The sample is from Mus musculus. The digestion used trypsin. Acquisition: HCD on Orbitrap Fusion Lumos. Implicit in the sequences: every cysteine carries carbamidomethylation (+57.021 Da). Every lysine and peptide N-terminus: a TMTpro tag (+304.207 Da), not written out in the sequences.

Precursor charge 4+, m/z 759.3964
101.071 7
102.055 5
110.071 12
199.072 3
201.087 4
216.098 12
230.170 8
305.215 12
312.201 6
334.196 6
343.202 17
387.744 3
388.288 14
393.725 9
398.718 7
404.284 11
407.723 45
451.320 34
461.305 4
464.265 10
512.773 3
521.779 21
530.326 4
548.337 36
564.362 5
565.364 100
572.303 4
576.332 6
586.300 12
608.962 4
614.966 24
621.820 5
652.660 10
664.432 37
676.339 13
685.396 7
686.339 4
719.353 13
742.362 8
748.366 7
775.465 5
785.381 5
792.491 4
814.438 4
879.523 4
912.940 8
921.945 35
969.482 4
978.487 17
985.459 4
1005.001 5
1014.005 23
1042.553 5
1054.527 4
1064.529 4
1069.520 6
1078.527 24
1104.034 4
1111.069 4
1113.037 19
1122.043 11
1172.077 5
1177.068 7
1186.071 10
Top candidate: unassigned
Measured neutral mass: 3033.556 Da